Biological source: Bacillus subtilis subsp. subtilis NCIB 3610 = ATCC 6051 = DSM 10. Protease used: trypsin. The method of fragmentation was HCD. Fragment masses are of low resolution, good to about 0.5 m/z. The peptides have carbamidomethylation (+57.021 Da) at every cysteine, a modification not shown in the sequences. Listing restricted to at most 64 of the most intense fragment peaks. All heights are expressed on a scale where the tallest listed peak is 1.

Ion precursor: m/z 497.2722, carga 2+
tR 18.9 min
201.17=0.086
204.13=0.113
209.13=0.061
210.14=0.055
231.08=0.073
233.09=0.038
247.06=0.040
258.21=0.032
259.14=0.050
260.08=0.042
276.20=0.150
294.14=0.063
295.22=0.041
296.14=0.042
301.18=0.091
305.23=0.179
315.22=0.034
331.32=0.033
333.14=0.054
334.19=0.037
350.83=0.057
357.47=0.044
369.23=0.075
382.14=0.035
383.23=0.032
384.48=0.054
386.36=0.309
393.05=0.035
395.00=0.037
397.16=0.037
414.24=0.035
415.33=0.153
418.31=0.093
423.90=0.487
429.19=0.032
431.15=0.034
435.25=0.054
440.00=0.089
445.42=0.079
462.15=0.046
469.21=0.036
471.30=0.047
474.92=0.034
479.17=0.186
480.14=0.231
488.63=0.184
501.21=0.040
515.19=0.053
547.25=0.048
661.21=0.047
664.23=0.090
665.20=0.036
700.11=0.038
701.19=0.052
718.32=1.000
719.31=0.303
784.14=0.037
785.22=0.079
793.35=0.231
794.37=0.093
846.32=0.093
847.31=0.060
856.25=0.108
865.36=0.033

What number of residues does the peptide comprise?
9 residues in total.

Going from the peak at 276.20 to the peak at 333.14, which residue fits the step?
The difference is 56.94, which corresponds to glycine (G), residue mass 57.02.

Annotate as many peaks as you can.
204.13 y2
418.31 y4
547.25 y5
718.32 y7
423.90 y8++
276.20 b2
333.14 b3
258.21 b2-H2O
259.14 b2-NH3
315.22 b3-H2O
429.19 b4-H2O
305.23 y3 or a3
719.31 y7 13C

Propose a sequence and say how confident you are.
FKGNELTGK
Certainty: 99%

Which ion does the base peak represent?
For m/z 718.32, the assignment is y7: the last 7 residues (GNELTGK), charge 1+.

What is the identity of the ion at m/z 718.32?
The ion at m/z 718.32 is y7, corresponding to the last 7 residues (GNELTGK), charge 1+.

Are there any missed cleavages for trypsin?
Yes: after K2 (1 in all).